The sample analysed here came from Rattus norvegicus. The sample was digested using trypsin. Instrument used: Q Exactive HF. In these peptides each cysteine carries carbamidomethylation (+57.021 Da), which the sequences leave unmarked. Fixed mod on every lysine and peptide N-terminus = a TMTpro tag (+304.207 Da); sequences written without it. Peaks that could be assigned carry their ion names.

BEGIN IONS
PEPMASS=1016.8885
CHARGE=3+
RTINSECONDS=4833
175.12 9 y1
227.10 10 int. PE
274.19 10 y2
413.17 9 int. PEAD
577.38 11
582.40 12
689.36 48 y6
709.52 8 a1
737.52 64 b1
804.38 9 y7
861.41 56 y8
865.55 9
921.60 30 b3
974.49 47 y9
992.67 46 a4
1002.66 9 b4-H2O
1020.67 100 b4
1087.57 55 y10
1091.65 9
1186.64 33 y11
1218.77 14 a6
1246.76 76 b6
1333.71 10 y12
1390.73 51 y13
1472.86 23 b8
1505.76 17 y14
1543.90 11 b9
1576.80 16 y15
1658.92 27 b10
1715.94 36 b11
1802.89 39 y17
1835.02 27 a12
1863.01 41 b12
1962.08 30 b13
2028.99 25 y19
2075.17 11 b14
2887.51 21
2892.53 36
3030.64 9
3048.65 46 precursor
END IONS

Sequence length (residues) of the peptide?
Peptide length = 23 residues.

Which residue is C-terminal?
Arginine, symbol R.

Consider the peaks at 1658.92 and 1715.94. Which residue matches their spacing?
The gap comes to 57.02. The residue that fits is glycine (G), residue mass 57.02.

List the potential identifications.
KPSVPEPEADGFVLLGDTANEVR [99%]

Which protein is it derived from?
Glucocorticoid induced 1 (Umad1, A0A8I6B0V5), residues 13 to 35.

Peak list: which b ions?
b1, b3, b4, b6, b8, b9, b10, b11, b12, b13 and b14.